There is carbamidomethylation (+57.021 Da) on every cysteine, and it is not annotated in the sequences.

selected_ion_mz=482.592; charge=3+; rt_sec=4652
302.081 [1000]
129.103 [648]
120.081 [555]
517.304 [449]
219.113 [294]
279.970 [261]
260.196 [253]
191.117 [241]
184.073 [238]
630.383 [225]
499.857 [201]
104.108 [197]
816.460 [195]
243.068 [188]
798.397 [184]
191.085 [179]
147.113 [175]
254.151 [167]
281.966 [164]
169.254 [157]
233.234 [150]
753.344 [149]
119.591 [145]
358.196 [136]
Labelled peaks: 147.113 (y_1 +K); 260.196 (y_2 +I); 517.304 (y_4 +EQ); 630.383 (y_5 +I); 816.460 (y_6 +W); 129.103 (y_1-18)
Match: EGISDKWIEQIK (90%)
Share of listed intensity explained: 30%
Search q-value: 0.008
Measured neutral mass: 1444.754 Da
Order not shown by the fragments: E1-K6, E9-Q10

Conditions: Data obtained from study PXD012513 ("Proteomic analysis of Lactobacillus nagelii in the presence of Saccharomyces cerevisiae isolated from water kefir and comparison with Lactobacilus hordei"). The sample: organism: Liquorilactobacillus hordei; strain: TMW 1.1822; material: whole culture cells; treatment: none (single culture); time: 10 hour; medium: water kefir medium. Cleavage enzyme: trypsin. Fragment spectra were generated by HCD and measured on Q Exactive HF.